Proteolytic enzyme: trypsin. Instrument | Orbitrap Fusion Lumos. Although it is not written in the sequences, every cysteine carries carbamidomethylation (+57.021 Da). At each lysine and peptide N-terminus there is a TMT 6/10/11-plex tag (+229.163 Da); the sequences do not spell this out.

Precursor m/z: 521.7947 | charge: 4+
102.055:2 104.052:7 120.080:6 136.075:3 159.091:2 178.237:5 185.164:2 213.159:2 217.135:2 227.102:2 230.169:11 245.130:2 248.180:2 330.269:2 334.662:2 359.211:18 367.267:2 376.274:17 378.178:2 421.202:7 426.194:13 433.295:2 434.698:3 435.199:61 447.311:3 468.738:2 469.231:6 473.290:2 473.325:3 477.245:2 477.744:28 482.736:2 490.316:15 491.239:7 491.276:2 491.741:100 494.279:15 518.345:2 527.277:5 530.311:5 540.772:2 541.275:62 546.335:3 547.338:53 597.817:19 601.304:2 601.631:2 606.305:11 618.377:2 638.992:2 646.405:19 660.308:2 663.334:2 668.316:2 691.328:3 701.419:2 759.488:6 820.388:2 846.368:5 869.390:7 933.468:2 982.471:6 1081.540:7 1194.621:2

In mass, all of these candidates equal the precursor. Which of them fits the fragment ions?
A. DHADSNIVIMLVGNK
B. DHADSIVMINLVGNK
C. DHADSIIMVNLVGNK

A (DHADSNIVIMLVGNK). Matched fragment ions of the b and y series: 17 for A, 9 for B and 9 for C.

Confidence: confident
Matched peaks:
376.274,y1
490.316,y2
547.338,y3
646.405,y4
759.488,y5
668.316,b4
334.662,b4(2+)
378.178,b5(2+)
869.390,b6
435.199,b6(2+)
982.471,b7
491.741,b7(2+)
1081.540,b8
541.275,b8(2+)
1194.621,b9
597.817,b9(2+)
663.334,b10(2+)
473.290,y2-NH3
530.311,y3-NH3
426.194,b6-H2O(2+)
482.736,b7-H2O(2+)
185.164,IV-CO internal
213.159,IV internal
217.135,IM-CO internal
245.130,IM internal
104.052,immonium M
230.169,tag ion